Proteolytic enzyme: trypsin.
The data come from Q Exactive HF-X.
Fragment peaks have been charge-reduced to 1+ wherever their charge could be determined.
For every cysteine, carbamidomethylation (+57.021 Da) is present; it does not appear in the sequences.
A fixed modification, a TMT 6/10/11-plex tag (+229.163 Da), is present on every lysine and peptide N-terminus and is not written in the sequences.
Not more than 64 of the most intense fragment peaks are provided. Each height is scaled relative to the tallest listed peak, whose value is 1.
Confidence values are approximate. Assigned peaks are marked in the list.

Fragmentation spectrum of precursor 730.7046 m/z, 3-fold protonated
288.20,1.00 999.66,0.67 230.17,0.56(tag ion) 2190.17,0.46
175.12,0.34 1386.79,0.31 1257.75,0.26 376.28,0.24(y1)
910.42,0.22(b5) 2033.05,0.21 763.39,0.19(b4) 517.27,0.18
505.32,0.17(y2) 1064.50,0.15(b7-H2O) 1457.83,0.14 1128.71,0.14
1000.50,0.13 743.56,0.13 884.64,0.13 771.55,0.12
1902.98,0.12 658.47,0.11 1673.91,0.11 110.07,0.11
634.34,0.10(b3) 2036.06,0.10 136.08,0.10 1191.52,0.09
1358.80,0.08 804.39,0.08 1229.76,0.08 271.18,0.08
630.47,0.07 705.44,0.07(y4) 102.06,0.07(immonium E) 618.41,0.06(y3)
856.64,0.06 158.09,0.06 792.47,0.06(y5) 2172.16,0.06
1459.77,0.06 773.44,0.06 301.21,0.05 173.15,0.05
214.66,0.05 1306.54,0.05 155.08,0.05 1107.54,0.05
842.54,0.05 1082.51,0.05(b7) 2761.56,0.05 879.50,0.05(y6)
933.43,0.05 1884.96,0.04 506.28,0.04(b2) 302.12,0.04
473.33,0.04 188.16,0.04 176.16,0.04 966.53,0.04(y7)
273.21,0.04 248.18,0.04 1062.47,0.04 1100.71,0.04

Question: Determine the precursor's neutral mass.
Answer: Result 2189.092 Da; calc: (m/z − 1.00728) × 3.

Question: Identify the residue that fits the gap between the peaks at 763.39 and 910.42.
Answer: Subtraction gives 147.03, which matches the residue mass of methionine (M) with oxidation (147.04).

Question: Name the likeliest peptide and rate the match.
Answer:
- FEQEM[+15.9949]ATAASSSSLEK, 99%

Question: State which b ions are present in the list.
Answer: b2, b3, b4, b5 and b7.

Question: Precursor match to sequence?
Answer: Calculated m/z: 730.7049; error: -0.4 ppm.

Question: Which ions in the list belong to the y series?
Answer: y1, y2, y3, y4, y5, y6 and y7.

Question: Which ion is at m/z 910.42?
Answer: Ion b5 is the peak at m/z 910.42: the first 5 residues (FEQEM), charge 1+.